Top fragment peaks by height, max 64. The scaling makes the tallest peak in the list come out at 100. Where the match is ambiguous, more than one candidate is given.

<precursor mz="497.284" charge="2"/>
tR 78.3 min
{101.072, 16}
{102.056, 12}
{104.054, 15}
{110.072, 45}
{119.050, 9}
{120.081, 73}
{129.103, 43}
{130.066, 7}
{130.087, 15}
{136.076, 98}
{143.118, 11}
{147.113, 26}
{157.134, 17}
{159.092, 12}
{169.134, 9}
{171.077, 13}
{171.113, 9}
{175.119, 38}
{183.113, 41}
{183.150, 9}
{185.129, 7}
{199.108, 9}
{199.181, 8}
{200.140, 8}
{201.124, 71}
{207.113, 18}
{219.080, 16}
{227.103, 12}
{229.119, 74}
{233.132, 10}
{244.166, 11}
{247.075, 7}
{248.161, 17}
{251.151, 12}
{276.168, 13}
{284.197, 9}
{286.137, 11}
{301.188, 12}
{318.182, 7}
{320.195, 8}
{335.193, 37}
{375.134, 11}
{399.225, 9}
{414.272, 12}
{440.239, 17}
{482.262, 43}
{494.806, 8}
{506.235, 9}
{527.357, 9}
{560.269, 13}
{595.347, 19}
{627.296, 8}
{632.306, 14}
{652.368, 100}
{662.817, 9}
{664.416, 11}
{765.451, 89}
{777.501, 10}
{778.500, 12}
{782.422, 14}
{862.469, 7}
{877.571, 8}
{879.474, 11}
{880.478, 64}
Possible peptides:
  LDLGLFSTK - 85%
  LN[+0.9840]LGLFSTK - 5%
Different peptides fit this precursor.
PTMs: none
Formula: C46H76N10O14
Theoretical neutral mass: 992.5542 Da
Matched intensity: 52%
Precursor neutral mass: 992.553 Da
Order taken from the database: none
Assignments, assuming the first:
- 652.368: y6
- 765.451: y7
- 229.119: b2
- 120.081: imm. F
- 201.124: a2
- 880.478: y8
- 482.262: y4
- 129.103: y1-H2O
- 335.193: y3
- 147.113: y1
- 595.347: y5
- 248.161: y2
- 130.087: y1-NH3
- 143.118: internal LG-CO
- 399.225: b4
- 171.113: internal LG
- 284.197: internal LGL
- 862.469: y8-H2O
- 318.182: internal GLF

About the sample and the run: Sample: Homo sapiens. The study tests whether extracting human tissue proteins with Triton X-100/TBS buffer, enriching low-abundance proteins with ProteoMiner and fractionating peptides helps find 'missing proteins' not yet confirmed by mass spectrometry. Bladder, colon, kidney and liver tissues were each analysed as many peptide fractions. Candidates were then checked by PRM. Conditions of this sample: material: bladder tissue; method: LC-MS/MS, Q Exactive HF. Enzymatic digestion was performed using trypsin. Peptide fragmentation: HCD.